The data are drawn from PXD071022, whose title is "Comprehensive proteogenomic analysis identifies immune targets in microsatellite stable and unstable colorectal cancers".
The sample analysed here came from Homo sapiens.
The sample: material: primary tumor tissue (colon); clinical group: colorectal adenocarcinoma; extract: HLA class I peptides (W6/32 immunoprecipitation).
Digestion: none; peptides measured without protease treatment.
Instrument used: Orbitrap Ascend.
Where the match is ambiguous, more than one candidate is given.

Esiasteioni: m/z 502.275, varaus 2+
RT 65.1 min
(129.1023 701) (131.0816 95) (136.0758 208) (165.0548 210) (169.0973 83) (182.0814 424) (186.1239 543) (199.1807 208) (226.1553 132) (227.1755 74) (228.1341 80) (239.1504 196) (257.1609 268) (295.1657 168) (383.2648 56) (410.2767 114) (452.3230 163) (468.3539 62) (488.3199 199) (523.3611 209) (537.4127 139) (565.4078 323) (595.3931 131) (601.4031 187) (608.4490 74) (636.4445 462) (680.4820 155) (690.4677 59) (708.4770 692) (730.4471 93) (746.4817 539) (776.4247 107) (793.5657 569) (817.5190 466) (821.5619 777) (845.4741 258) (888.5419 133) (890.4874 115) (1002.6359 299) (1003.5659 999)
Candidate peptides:
1) SADELVTRI, probability 90%
Formula: C42H74N12O16; Explained intensity: 8%; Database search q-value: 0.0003; From protein: UBX domain-containing protein 4 (UBXN4, Q92575); Position in protein: 98-106; Taxon: Homo sapiens
Peak labels:
| m/z | ion |
|---|---|
| 131.0816 | a2 |
| 488.3199 | y4 |
| 601.4031 | y5 |
| 730.4471 | y6 |
| 845.4741 | y7 |
Probable co-eluting peptide: GKAPKLLIY (2+), giving y1 182.0814, b2 186.1239, b3 257.1609, y2 295.1657, b6 595.3931, b7 708.4770, y6 746.4817, y7 817.5190, b8 821.5619